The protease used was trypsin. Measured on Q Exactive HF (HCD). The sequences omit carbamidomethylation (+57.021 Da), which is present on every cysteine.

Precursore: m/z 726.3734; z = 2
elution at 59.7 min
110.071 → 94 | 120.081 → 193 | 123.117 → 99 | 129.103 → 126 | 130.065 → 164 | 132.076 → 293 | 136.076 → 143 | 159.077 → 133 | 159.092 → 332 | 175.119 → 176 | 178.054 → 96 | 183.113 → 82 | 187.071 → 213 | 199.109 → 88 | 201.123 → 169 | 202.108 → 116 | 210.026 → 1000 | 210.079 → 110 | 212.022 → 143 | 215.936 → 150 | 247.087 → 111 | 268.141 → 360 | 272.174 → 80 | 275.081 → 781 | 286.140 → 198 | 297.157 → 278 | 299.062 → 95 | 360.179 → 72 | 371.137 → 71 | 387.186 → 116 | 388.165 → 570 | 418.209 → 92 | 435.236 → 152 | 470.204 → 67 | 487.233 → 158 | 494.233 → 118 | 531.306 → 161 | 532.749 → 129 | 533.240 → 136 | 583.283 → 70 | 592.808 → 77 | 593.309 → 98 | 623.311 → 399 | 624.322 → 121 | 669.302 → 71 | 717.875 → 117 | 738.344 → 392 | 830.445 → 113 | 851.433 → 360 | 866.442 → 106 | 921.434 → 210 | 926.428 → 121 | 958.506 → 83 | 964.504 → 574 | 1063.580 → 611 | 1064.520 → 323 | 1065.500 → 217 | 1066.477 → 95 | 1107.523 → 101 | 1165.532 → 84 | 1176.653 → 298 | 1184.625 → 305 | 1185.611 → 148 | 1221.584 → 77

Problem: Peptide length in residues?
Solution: Length: 12 residues.

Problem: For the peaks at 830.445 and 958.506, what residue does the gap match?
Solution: It works out to 128.061, which fits glutamine (Q) (residue mass 128.059).

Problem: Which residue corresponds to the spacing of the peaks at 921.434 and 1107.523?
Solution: The difference is 186.089, which corresponds to tryptophan (W), residue mass 186.079.

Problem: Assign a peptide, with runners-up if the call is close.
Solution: (-17.03)-QRPEQGLEWIGR
ID confidence: fairly confident

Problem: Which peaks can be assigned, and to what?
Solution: 175.119 (y1), 531.306 (y4), 830.445 (y7), 958.506 (y8), 1184.625 (y10), 592.808 (y10^2), 268.141 (b2), 494.233 (b4), 921.434 (b8), 1107.523 (b9), 159.092 (imm W), 593.309 (y10^2+i)

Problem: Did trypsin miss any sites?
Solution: The peptide contains none.

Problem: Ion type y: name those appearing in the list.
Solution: y1, y4, y7, y8 and y10.